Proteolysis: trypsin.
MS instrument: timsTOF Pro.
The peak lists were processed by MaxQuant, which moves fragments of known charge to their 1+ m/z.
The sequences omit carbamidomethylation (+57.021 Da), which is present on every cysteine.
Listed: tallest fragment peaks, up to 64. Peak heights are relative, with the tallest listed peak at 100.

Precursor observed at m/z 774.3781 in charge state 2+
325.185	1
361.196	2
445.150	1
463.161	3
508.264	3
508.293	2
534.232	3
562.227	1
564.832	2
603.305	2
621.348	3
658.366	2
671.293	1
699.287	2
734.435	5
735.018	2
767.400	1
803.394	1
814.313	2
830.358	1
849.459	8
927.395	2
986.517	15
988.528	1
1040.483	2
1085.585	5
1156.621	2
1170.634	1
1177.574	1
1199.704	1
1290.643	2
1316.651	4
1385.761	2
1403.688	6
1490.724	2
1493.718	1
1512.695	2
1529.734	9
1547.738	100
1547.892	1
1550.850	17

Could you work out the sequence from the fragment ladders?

Precursor m/z 774.3781 at 2+ works out to 1546.742 Da neutral mass.

The y ions, taken from the C-terminus, build up from water plus a proton (19.018):
y2 361.196: +342.178 = a gap (could be R + W, in either order)
y3 508.264: +147.068 = F
y4 621.348: +113.084 = L/I
y5 734.435: +113.087 = L/I
y6 849.459: +115.024 = D
y7 986.517: +137.058 = H
y8 1085.585: +99.068 = V
y9 1156.621: +71.036 = A
y10 1316.651: +160.030 = C(+57.02)
y11 1403.688: +87.037 = S
y12 1490.724: +87.036 = S
The gap from the last y ion to the whole peptide (MH+) is 57.02, which corresponds to G

b fragments, read from the N-terminus, starting with one proton (1.007):
b? 463.161: +462.154 = an unassigned stretch
b? 562.227: +99.066 = V
b? 699.287: +137.060 = H
b? 814.313: +115.026 = D
b? 927.395: +113.082 = L/I
b? 1040.483: +113.088 = L/I
Remaining mass between the last b ion and MH+ - H2O: 489.26 = an unassigned stretch

Sequence with mass gaps: GSSCAVHDLLF<gap 342.178>. Read L as L or I.

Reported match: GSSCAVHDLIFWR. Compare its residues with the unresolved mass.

WR accounts for the 342.178 gap (calc. 342.180).
Calculated mass 1546.735 Da; observed 1546.742 Da.

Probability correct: 99%
Peak annotations:
361.20	y2
445.15	b5-H2O
463.16	b5
508.26	y3
534.23	a6
562.23	b6
621.35	y4
671.29	a7
699.29	b7
734.44	y5
814.31	b8
849.46	y6
927.40	b9
986.52	y7
1040.48	b10
1085.59	y8
1156.62	y9
1316.65	y10
1403.69	y11
1490.72	y12
1547.74	p